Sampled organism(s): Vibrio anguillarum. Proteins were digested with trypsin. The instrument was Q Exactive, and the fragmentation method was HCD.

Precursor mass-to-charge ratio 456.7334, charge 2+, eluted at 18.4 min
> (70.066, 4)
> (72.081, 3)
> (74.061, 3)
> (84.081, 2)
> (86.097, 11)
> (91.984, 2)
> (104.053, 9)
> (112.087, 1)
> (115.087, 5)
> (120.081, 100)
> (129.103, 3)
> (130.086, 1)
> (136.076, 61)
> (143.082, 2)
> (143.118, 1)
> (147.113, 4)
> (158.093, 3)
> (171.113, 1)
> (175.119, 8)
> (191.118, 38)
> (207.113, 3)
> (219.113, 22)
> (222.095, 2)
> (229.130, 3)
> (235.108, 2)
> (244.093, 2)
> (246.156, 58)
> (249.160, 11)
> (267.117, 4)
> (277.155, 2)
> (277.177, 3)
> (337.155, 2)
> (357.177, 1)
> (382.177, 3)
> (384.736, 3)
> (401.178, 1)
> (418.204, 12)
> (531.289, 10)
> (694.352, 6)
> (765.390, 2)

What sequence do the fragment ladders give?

The 2+ precursor ion, m/z 456.7334, has neutral mass 911.452 Da.

y-ion series, C-terminus onward, starting at 19.018 (water plus a proton):
y1 175.119: +156.101 = R
y2 246.156: +71.037 = A
y4 418.204: +172.048 = a gap that could be D + G
y5 531.289: +113.085 = L/I
y6 694.352: +163.063 = Y
y7 765.390: +71.038 = A
From the last y ion up to MH+: 147.07 = F

b-ion series, N-terminus onward, starting at 1.007 (a proton):
b2 219.113: +218.106 = a gap that could be A + F
b3 382.177: +163.064 = Y

Reading, N- to C-terminus: FAYL{172.048}AR (unresolved stretches are given as masses). Any L could be I.

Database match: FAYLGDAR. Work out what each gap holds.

Gap 172.048 -> GD (172.048)
Calculated mass 911.450 Da; observed 911.452 Da.

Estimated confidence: 0.99
Identified fragments:
imm(L/I): 86.097
imm(R-NH3): 112.087
imm(F): 120.081
imm(Y): 136.076
internal LG-CO: 143.118
y1-NH3: 158.093
internal LG: 171.113
y1: 175.119
a2: 191.118
internal AY-CO: 207.113
b2: 219.113
y2-NH3: 229.130
internal AY: 235.108
internal GDA: 244.093
y2: 246.156
internal YL-CO: 249.160
internal YL: 277.155
internal LGDA: 357.177
b3: 382.177
y4-NH3: 401.178
y4: 418.204
y5: 531.289
y6: 694.352
y7: 765.390